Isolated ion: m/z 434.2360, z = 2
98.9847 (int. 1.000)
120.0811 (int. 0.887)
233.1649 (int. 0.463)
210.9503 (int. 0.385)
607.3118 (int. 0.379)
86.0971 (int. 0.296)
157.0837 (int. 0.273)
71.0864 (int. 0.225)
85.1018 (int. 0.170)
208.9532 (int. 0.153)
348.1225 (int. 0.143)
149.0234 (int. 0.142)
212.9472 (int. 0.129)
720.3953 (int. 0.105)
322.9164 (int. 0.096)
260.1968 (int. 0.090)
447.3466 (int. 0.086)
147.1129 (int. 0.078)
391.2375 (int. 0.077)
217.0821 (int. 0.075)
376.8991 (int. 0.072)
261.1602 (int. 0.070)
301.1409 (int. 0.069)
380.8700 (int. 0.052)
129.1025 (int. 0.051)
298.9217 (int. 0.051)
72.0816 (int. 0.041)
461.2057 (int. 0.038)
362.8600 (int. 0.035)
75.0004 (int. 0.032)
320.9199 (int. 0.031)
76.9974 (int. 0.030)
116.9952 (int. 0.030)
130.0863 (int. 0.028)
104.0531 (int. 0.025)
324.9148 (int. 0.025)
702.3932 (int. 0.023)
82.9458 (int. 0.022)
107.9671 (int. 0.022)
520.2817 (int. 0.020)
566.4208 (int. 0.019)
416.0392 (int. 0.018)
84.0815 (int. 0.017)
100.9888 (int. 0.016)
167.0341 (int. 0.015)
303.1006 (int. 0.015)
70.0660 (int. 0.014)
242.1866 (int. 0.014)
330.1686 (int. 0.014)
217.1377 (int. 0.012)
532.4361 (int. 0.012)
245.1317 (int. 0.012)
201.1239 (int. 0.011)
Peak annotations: 84.0815 = imm K-NH3, 86.0971 = imm L/I, 104.0531 = imm M, 120.0811 = imm F, 129.1025 = y1-H2O, 130.0863 = y1-NH3, 147.1129 = y1, 201.1239 = LS internal, 217.0821 = SE internal, 217.1377 = ML-CO internal, 233.1649 = a2, 242.1866 = y2-H2O, 245.1317 = ML internal, 260.1968 = y2, 261.1602 = b2, 330.1686 = LSE internal, 348.1225 = SEM internal, 391.2375 = y3, 461.2057 = LSEM internal, 520.2817 = y4, 607.3118 = y5, 720.3953 = y6
Candidates, best first:
  FLSEMLK (confident)
Modifications: none | Chemical formula: C40H66N8O11S | Bonds covered: 6 of 6 | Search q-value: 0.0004 | Species: Homo sapiens | Measured neutral mass: 866.457 Da

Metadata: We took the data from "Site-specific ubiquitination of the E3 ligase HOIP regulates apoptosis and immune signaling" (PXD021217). Taxon: Homo sapiens. Recorded for this sample: strain: HEK293T; material: cells; extract: GST-linear TUBE pulldown, in-gel tryptic digest. Proteolysis: trypsin. Peptides were fragmented with HCD and the spectra were recorded on Q Exactive.